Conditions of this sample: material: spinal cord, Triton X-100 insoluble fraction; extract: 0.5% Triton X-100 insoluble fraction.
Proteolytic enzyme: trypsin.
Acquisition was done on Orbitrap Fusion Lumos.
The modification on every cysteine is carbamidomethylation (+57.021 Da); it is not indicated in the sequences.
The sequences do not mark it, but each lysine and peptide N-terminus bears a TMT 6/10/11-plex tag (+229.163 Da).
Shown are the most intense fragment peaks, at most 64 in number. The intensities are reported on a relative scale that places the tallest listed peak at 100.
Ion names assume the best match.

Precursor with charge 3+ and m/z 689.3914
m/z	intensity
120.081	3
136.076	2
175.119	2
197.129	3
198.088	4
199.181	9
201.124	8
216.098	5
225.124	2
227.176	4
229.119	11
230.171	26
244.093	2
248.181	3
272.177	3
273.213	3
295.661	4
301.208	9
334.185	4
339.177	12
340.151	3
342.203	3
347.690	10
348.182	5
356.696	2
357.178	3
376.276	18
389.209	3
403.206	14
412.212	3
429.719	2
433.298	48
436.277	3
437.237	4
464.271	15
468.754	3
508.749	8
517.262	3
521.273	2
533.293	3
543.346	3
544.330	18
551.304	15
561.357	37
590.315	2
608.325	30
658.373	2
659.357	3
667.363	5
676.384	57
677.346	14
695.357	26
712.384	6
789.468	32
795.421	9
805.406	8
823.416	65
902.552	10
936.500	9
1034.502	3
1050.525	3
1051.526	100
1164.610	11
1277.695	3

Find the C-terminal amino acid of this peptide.
It is lysine (K).

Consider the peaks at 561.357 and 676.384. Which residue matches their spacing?
The match is aspartate (D): gap 115.027, residue mass 115.027.

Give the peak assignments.
y1 = 376.28, y2 = 433.30, y3 = 561.36, y4 = 676.38, y5 = 789.47, y6 = 902.55, b1 = 301.21, b2 = 464.27, b3 = 551.30, b4 = 608.33, b5 = 695.36, b6 = 823.42, b7 = 936.50, b8 = 1051.53, b9 = 1164.61, b10 = 1277.70, y3-H2O = 543.35, y3-NH3 = 544.33, y4-H2O = 658.37, y4-NH3 = 659.36, b3-H2O = 533.29, b4-H2O = 590.32, b5-H2O = 677.35, b6-H2O = 805.41, b8-NH3 = 1034.50, a1 = 273.21, a2 = 436.28, a5 = 667.36, a6 = 795.42, internal-SQ-H2O = 198.09, internal-IL-CO = 199.18, internal-ID-CO = 201.12, internal-SQ = 216.10, internal-IL = 227.18, internal-ID = 229.12, internal-DQ = 244.09, internal-IDI = 342.20, internal-QID = 357.18, imm(Y) = 136.08, whole tag = 230.17

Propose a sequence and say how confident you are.
AYSGSQIDILIDQGK - 99%

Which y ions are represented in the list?
y1, y2, y3, y4, y5 and y6.

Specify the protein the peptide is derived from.
S-formylglutathione hydrolase (Esd, Q9R0P3), residues 210 to 224.